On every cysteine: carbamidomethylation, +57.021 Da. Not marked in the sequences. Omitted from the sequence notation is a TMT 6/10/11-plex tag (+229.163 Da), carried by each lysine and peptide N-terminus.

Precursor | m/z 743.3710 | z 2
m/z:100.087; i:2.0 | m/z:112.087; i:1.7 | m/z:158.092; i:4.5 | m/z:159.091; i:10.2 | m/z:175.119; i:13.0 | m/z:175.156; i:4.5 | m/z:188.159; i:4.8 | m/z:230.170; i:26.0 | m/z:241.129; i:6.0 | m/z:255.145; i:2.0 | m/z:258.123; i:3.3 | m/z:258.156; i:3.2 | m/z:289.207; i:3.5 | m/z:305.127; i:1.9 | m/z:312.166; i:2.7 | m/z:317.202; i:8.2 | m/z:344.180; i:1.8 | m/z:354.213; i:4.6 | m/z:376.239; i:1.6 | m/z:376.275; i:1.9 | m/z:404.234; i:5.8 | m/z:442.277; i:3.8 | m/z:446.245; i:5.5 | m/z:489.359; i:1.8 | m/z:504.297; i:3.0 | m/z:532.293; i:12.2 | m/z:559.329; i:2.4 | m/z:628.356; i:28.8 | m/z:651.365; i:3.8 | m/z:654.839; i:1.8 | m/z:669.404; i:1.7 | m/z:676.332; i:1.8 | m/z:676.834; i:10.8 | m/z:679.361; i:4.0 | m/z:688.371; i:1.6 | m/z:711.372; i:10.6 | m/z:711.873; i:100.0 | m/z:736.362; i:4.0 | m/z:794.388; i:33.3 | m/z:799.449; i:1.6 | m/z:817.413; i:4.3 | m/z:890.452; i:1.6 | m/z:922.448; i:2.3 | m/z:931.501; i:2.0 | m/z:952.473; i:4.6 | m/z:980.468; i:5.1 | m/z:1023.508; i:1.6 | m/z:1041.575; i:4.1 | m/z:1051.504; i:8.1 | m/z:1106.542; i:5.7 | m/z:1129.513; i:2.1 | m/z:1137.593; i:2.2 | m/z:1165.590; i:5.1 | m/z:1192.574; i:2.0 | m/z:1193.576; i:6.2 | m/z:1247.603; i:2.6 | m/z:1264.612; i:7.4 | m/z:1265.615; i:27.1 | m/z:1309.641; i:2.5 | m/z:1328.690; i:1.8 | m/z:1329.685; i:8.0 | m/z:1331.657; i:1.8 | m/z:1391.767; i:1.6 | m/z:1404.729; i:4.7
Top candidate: SSQFDWALM[Oxidation]R
Confidence in the match: very high, 99%
Elemental formula: C63[13C]4H101N16[15N]O19S; Calculated monoisotopic mass: 1484.7285 Da; Precursor mass error: -0.7 ppm; Matched intensity: 43%; Backbone bonds with an ion: 8 of 9; Neutral mass: 1484.727 Da; Specificity: one end was not made by the enzyme; Order not shown by the fragments: L8-M9
Identified fragments: 175.119 y1+, 317.202 b1+, 404.234 b2+, 532.293 b3+, 679.361 b4+, 794.388 b5+, 980.468 b6+, 1051.504 b7+, 158.092 y1-NH3+, 258.156 y2-CH4SO+, 305.127 y2-NH3+, 442.277 y4-CH4SO+, 628.356 y5-CH4SO+, 890.452 y7-CH4SO+, 289.207 a1+, 376.239 a2+, 504.297 a3+, 651.365 a4+, 952.473 a6+, 1023.508 a7+, 711.372 prec-CH4SO++, 112.087 R-NH3 immonium, 159.091 W immonium, 230.170 cleaved tag

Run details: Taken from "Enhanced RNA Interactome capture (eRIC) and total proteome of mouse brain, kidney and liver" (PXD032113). The sample originates from Mus musculus. Experimental condition: strain: C57BL/6J; genotype: wild type. Digestion: trypsin. The instrument used was Orbitrap Fusion Lumos.